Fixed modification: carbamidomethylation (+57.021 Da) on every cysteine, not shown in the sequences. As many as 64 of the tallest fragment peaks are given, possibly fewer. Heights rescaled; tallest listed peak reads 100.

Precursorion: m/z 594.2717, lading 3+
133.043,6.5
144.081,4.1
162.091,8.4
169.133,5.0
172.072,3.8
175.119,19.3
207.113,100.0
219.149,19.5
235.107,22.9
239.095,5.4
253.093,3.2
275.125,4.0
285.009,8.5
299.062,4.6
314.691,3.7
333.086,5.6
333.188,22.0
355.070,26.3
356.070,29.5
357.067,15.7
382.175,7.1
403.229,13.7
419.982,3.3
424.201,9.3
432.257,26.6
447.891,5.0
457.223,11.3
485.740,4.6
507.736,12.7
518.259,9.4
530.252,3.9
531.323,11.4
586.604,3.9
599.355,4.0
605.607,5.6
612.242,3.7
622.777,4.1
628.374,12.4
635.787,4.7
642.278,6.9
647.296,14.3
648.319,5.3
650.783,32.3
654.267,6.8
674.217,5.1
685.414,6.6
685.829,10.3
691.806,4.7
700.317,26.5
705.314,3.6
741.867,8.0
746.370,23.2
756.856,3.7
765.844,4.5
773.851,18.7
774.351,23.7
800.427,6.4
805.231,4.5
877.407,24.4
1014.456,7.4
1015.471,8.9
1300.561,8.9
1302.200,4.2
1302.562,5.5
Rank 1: SFFVGNN(+0.98)HMVEDVER (low, 50%) / SFFVGN(+0.98)NHMVEDVER (low, 45%)
Too few site-determining ions to place the modification firmly.
Observed mass: 1779.793 Da
Marked peaks (best match): GN internal at 172.072, y1+ at 175.119, a2+ at 207.113, b2+ at 235.107, N(+0.98)H internal at 253.093, b3+ at 382.175, y3+ at 403.229, y8++ at 507.736, y4+ at 518.259, y11-NH3++ at 642.278, y5+ at 647.296, y11++ at 650.783, y12-NH3++ at 691.806, y12++ at 700.317, y6+ at 746.370, y13++ at 773.851, y13++ isotope at 774.351, y7+ at 877.407, y8+ at 1014.456, y11+ at 1300.561

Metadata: The protein sample was treated with trypsin for digestion. These are HCD spectra acquired on Q Exactive.